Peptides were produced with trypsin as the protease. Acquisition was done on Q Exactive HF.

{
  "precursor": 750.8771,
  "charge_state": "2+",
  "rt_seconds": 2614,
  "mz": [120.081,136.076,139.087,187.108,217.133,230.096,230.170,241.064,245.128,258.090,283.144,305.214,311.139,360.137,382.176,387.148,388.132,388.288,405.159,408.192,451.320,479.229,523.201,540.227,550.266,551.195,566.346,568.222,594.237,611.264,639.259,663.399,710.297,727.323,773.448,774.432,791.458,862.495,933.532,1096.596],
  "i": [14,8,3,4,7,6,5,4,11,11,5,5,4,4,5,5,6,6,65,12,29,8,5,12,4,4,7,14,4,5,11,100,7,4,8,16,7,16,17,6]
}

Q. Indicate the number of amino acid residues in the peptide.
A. It has 10 residues.

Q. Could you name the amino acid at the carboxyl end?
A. K, that is, lysine.

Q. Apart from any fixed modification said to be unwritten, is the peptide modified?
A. Yes. Modification entry: carbamidomethylation on C1 and a TMTpro tag on K10.

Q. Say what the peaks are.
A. 451.32 y1, 566.35 y2, 663.40 y3, 791.46 y4, 862.50 y5, 933.53 y6, 1096.60 y7, 258.09 b2, 405.16 b3, 568.22 b4, 639.26 b5, 710.30 b6, 773.45 y4-H2O, 774.43 y4-NH3, 387.15 b3-H2O, 230.10 a2, 540.23 a4, 611.26 a5, 217.13 internal PF-CO, 245.13 internal PF, 283.14 internal FY-CO, 311.14 internal FY, 382.18 internal FYA, 408.19 internal PFY, 479.23 internal PFYA, 550.27 internal PFYAA, 120.08 imm F, 136.08 imm Y, 305.21 whole tag

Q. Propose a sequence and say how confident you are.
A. {"C(+57.02)PFYAAQPDK(+304.21)": 0.99}

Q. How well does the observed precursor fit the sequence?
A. Calculation gives m/z 750.8774, hence an error of -0.5 ppm.

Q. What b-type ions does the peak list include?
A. b2, b3, b4, b5 and b6.

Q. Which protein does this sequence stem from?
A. Heme oxygenase 2 (Hmox2, P23711), residues 264 to 273.